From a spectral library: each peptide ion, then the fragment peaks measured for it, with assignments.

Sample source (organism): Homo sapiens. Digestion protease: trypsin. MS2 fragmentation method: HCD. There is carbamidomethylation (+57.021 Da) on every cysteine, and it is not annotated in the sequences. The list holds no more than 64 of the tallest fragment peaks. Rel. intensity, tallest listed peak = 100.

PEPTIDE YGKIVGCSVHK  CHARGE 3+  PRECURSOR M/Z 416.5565
102.055 2
110.072 17 immonium H
116.017 2
119.049 10
129.102 40 y1-H2O
130.086 7 y1-NH3
133.043 5 immonium C(cam)
136.076 100 immonium Y
141.102 2
147.044 6
147.076 2
147.113 9 y1
148.075 2
156.077 4
169.097 2
175.119 3
185.165 5 internal-IV-CO
186.124 23 internal-GK
193.097 2 a2
197.165 2
213.160 2 internal-IV
217.642 2
221.092 3 b2
237.134 3 internal-VH
258.663 2
266.161 9 y2-H2O
267.176 11
271.213 2
273.176 2
281.197 7
284.171 15 y2
295.686 2
299.207 9 internal-GKI
304.165 2
315.655 3 y5^2
324.166 4 internal-SVH
332.160 4 b3-NH3
344.166 4 y6^2
349.187 4 b3
370.281 6
375.702 2
383.240 3 y3
393.700 3 y7^2
398.276 4 internal-GKIV
401.550 2
410.882 3 precursor-NH3^3
444.260 2 b4-H2O
445.243 3 b4-NH3
450.241 3 y8^2
462.271 6 b4
470.272 10 y4
501.275 2
514.290 2 y9^2
533.795 2 y10-H2O^2
541.219 3
542.800 13 y10^2
561.339 2 b5
618.362 2 b6
630.302 5 y5
669.313 3 y6-H2O
687.324 20 y6
768.381 2 y7-H2O
786.392 13 y7
899.477 8 y8
Confidence in the match: confident, 99%

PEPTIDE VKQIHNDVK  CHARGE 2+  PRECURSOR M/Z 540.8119
101.072 2 immonium Q
110.071 9 immonium H
112.087 2
113.108 7
115.108 4
121.122 5
129.102 100 y1-H2O
130.087 13 y1-NH3
143.118 1
147.113 26 y1
157.096 1
175.119 8
183.149 15
211.144 19 b2-NH3
221.636 8
222.124 1
228.170 14 b2
246.181 24 y2
251.151 5 internal-IH
252.109 2 internal-HN
285.155 1
290.187 1
291.165 2
299.063 1
300.155 2
301.060 2
331.197 9
338.220 1 b3-H2O
356.186 1
356.229 6 b3
361.207 2 y3
362.190 1
367.134 9 internal-HND
379.208 1 internal-QIH
380.192 2
398.241 2
410.240 1
418.224 6 b7^2
426.197 5
427.229 1 y7^2
428.251 24
466.205 2 internal-HNDV
475.251 8 y4
480.219 5 internal-IHND
487.267 1
491.277 8 y8^2
518.303 5
523.321 5
579.289 2
590.267 3
591.255 7
608.279 5
612.310 14 y5
651.754 1
690.325 2
707.344 5
725.398 11 y6
736.370 2
774.435 1
818.412 1 b7-NH3
835.438 15 b7
853.453 15 y7
981.552 1 y8
Confidence in the match: confident, 99%

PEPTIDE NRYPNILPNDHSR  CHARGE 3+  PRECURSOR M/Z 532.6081
101.072 11
102.056 18
110.072 39 immonium H
115.087 7
116.071 8
120.081 30
122.072 7
129.067 9
129.103 97
130.087 23
133.044 12
134.082 22
136.076 34 immonium Y
141.103 15
143.118 7
147.113 27
159.092 6
166.062 7
169.134 11
171.113 8
173.129 8
175.120 33 y1
187.145 7
197.129 7
199.109 5
201.125 8
211.145 6 internal-LP
212.103 9 internal-PN
215.140 6
221.141 8
237.135 13
240.136 8
249.135 8
258.146 7
272.174 13
276.157 6
290.144 12
303.178 6
323.159 8 b5^2
363.171 23 y6^2
365.707 5
388.231 7
399.212 25 y3
419.204 6
434.216 7 b3
504.771 8
506.935 6
510.268 9
548.704 6
588.354 8
599.380 10
628.280 10 y5
645.313 56 b5
679.326 6
707.324 6 y6-H2O
708.314 8 y6-NH3
725.336 100 y6
730.405 28 a6
758.398 42 b6
817.412 15
818.433 12
839.424 5
871.475 10 b7
971.488 7
Confidence in the match: confident, 99%

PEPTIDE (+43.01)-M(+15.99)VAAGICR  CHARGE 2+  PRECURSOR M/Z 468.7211
101.071 3
110.072 18
112.088 5 immonium R-NH3
116.071 3
120.081 10
129.103 16
130.087 7
133.044 6 immonium C(cam)
136.076 7
138.067 2
143.118 6 internal-VA-CO
147.113 10
155.118 2
156.077 4
157.135 2
158.093 6 y1-NH3
159.113 6
161.075 2
163.053 12 a1
171.114 4 internal-VA
174.023 2
175.119 24 y1
181.097 8
187.108 3
191.049 100 b1
198.124 2
204.134 5
219.116 5
221.092 2
223.092 3
226.119 6 b2-CH4SO
237.123 2
242.150 2 internal-VAA
245.096 82
248.161 8
266.162 8
273.091 35
275.117 2
284.172 18
290.117 30 b2
304.176 2
305.183 6
316.133 12
318.122 20 y2-NH3
322.189 14
335.149 8 y2
344.128 15
361.157 10 b3
385.721 2
412.256 2
415.165 2
444.296 2
448.233 6 y3
450.234 2
461.244 3
482.284 2
488.228 2 y4-NH3
505.256 48 y4
559.265 5 y5-NH3
576.293 94 y5
635.315 2
647.330 61 y6
746.398 47 y7
756.389 2
Confidence in the match: confident, 99%